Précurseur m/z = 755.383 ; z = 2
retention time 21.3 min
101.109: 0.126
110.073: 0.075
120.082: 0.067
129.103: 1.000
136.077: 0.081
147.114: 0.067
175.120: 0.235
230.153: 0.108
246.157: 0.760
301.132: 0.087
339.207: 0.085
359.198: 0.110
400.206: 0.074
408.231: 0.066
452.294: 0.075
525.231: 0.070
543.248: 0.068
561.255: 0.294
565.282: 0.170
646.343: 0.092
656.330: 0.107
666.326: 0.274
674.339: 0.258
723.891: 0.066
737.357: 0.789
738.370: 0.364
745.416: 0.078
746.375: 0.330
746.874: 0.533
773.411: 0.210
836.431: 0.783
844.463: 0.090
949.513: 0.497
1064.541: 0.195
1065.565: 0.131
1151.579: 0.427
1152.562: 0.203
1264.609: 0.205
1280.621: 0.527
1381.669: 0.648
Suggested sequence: KTESDIVATGFDAR (confidence 99%)
Mods: none | Formula: C64H104N18O24 | Calculated mass: 1508.7471 Da | Share of listed intensity explained: 76% | Bond coverage: 11 of 13 | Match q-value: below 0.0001 | Protein: Methyltransferase (C3Y92_09650, A0A4V0YQU0) | Location: 206-219 | Measured neutral mass: 1508.751 Da | Order taken from the database: G10-D12
Marked peaks:
m/z 175.120: y1 +R
m/z 246.157: y2 +A
m/z 565.282: y5 +GFD
m/z 666.326: y6 +T
m/z 737.357: y7 +A
m/z 836.431: y8 +V
m/z 949.513: y9 +I
m/z 1064.541: y10 +D
m/z 1151.579: y11 +S
m/z 1280.621: y12 +E
m/z 1381.669: y13 +T
m/z 230.153: b2 +KT
m/z 359.198: b3 +E
m/z 561.255: b5 +SD
m/z 674.339: b6 +I
m/z 773.411: b7 +V
m/z 1264.609: b12
m/z 543.248: b5-H2O
m/z 656.330: b6-H2O
m/z 101.109: a1
m/z 646.343: a6
m/z 745.416: a7
m/z 746.375: precursor-H2O 2+
m/z 746.874: precursor-NH3 2+
m/z 120.082: imm F

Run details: Recorded for this sample: material: cells; genotype: wild type; treatment: electron donor: methanol; dose: 20 mM; medium: sulfate basal medium with cobalt and vitamin B12; time: mid-exponential phase. Enzyme used for proteolysis: trypsin. Instrument and fragmentation method: Orbitrap Exploris 480, HCD.